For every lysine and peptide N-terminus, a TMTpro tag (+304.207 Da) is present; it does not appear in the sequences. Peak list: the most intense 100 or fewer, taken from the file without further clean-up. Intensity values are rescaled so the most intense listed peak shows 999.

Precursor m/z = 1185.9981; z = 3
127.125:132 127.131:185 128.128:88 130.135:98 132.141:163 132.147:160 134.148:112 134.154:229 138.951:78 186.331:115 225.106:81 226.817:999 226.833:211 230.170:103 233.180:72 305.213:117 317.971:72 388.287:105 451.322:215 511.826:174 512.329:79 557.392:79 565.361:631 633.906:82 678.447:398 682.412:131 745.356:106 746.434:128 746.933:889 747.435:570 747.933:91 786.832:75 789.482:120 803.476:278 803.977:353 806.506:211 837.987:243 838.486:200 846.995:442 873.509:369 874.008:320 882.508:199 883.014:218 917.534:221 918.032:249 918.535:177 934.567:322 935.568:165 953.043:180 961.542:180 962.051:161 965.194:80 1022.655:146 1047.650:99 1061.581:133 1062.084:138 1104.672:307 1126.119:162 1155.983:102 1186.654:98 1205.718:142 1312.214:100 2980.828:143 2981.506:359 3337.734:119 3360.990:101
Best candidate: KVADLNNEISAASAEQTTGIQQINK, 0.99
PTMs: only the fixed ones
Elemental formula: C134[13C]21H262N36[15N]6O51
Monoisotopic mass: 3554.9726 Da
Intensity explained: 72%
Bond coverage: 16 of 24
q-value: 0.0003
Protein's organism: Bdellovibrio bacteriovorus
Precursor neutral mass: 3554.972 Da
Residues the ladder does not order: K1-D4, L5-N7, A12-S13, A14-E15, Q16-T17
Fragment assignments: reporter ion 127.13, reporter ion 127.13, reporter ion 128.13, reporter ion 130.14, reporter ion 132.14, reporter ion 132.15, reporter ion 134.15, reporter ion 134.15, whole tag 305.21, y(1) 451.32, b(4) 2+ 511.83, b(4) 2+ isotope 512.33, y(2) 565.36, y(3) 678.45, b(7) 2+ 682.41, b(8) 2+ 746.93, b(8) 2+ isotope 747.44, b(8) 2+ 2nd isotope 747.93, y(4)-NH3 789.48, b(9) 2+ 803.48, b(9) 2+ isotope 803.98, y(4) 806.51, b(10)-H2O 2+ 837.99, b(10)-H2O 2+ isotope 838.49, b(10) 2+ 847.00, b(11)-H2O 2+ 873.51, b(11)-H2O 2+ isotope 874.01, b(11) 2+ 882.51, b(11) 2+ isotope 883.01, y(5)-NH3 917.53, y(5)-NH3 isotope 918.54, y(5) 934.57, y(5) isotope 935.57, b(13)-NH3 2+ 953.04, b(13) 2+ 961.54, b(13) 2+ isotope 962.05, b(4) 1022.66, y(6) 1047.65, b(15) 2+ 1061.58, b(15) 2+ isotope 1062.08, y(7) 1104.67, y(8) 1205.72

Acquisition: The sample was prepared from Bdellovibrio bacteriovorus HD100. The sample: strain: HD100 and K-12 MG1655; material: cell pellet; genotype: wild type; medium: Ca/HEPES buffer. Proteolysis: trypsin. Acquisition instrument: Orbitrap Fusion Lumos.